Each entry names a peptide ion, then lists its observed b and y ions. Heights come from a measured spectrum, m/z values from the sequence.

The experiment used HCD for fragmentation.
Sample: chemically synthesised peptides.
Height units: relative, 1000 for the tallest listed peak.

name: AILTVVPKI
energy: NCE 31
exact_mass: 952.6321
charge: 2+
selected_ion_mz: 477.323
msms:
  357.250: 1000  # y3
  185.128: 328  # b2
  769.518: 224  # y7
  656.434: 223  # y6
  456.318: 164  # y4
  555.386: 110  # y5
  260.197: 106  # y2
  298.213: 43  # b3
  132.102: 28  # y1
  399.260: 21  # b4
  694.450: 11  # b7

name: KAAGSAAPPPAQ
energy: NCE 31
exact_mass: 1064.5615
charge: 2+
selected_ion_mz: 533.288
msms:
  557.304: 1000  # b7
  509.272: 744  # y5
  147.076: 697  # y1
  327.682: 600  # b8++
  919.500: 469  # b11
  412.219: 419  # y4
  376.208: 416  # b9++
  315.166: 387  # y3
  654.357: 262  # b8
  751.410: 203  # b9
  424.735: 105  # b10++
  486.267: 64  # b6
  218.114: 43  # y2
  279.156: 40  # b7++
  580.309: 27  # y6
  271.176: 27  # b3
  415.230: 14  # b5
  460.253: 13  # b11++
  848.462: 13  # b10
  200.139: 8  # b2

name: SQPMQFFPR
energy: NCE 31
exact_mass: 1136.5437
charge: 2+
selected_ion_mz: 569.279
msms:
  922.460: 1000  # y7
  461.734: 327  # y7++
  216.098: 250  # b2
  694.367: 238  # y5
  825.408: 128  # y6
  566.309: 120  # y4
  175.119: 90  # y1
  272.172: 81  # y2
  419.240: 49  # y3
  313.151: 8  # b3

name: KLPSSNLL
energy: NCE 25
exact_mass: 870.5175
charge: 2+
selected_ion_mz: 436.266
msms:
  627.346: 1000  # b6
  740.430: 871  # b7
  132.102: 685  # y1
  630.346: 290  # y6
  242.186: 244  # b2
  245.186: 157  # y2
  314.177: 80  # b6++
  370.719: 73  # b7++
  426.271: 36  # b4
  513.303: 27  # b5
  339.239: 25  # b3
  533.293: 20  # y5

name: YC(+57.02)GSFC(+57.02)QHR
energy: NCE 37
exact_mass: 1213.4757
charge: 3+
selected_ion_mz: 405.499
msms:
  600.267: 1000  # y4
  175.119: 901  # y1
  440.236: 511  # y3
  312.178: 503  # y2
  747.336: 331  # y5
  834.368: 200  # y6
  891.389: 187  # y7
  300.637: 172  # y4++
  374.171: 126  # y5++
  324.101: 75  # b2
  417.687: 58  # y6++
  156.593: 41  # y2++
  381.123: 28  # b3

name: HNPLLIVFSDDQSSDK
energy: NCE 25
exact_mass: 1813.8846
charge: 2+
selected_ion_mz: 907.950
msms:
  252.109: 1000  # b2
  1563.790: 793  # y14
  1127.485: 237  # y10
  1240.569: 237  # y11
  1028.417: 207  # y9
  688.414: 159  # b6
  575.330: 141  # b5
  881.348: 101  # y8
  787.482: 98  # b7
  1353.653: 77  # y12
  462.246: 69  # b4
  934.551: 49  # b8
  564.262: 45  # y5
  679.289: 45  # y6
  782.399: 44  # y14++
  1677.833: 40  # y15
  839.420: 33  # y15++
  1466.727: 32  # b13
  1466.737: 32  # y13
  1251.637: 30  # b11
  147.113: 30  # y1
  1668.786: 25  # b15
  794.316: 21  # y7
  436.204: 19  # y4
  1136.610: 18  # b10
  1379.695: 11  # b12

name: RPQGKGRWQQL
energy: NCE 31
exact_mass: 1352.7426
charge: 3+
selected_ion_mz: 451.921
msms:
  547.802: 1000  # b9++
  611.831: 582  # b10++
  254.161: 575  # b2
  390.733: 423  # b7++
  132.102: 398  # y1
  439.241: 285  # b4
  382.220: 215  # b3
  483.773: 188  # b8++
  191.614: 140  # b3++
  567.336: 122  # b5
  787.421: 120  # y6

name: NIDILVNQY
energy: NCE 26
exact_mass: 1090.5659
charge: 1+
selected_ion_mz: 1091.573
msms:
  569.329: 1000  # b5
  456.245: 994  # b4
  668.398: 757  # b6
  343.161: 428  # b3
  910.499: 390  # b8
  636.335: 268  # y5
  424.183: 251  # y3
  782.441: 195  # b7
  228.134: 164  # b2
  523.251: 141  # y4
  310.140: 106  # y2
  749.419: 48  # y6
  864.446: 32  # y7